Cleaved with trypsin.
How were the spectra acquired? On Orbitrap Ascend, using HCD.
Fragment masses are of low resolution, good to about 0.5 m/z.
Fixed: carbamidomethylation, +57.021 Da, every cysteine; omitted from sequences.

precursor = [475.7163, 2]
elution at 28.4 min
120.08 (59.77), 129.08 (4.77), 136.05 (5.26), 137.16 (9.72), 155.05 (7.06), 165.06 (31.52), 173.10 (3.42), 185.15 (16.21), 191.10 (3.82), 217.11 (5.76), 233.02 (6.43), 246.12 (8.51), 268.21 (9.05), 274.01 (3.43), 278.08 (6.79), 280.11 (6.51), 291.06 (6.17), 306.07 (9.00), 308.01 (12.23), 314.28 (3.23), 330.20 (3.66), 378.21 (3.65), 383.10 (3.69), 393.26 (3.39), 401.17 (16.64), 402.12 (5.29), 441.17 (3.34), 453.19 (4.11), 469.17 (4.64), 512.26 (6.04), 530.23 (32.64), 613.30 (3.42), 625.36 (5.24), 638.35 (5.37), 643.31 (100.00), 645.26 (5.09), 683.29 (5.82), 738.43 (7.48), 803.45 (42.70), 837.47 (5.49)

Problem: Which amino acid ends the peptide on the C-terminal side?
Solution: Arginine (R).

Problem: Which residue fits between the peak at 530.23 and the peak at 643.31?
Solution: gap=113.08; residue=leucine or isoleucine (L/I); residue mass=113.08

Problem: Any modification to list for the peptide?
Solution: Yes. Modification list: a heavy SILAC label on R7.

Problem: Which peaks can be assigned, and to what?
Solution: 185.15 is y1, 314.28 is y2, 401.17 is y3, 530.23 is y4, 643.31 is y5, 803.45 is y6, 308.01 is b2, 383.10 is y3-18, 512.26 is y4-18, 625.36 is y5-18, 280.11 is a2, 402.12 is y3 M+1

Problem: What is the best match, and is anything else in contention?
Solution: FCLESER(+10.01)
Reliability: 99%

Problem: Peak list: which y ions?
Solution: y1, y2, y3, y4, y5 and y6.

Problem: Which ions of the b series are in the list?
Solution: b2.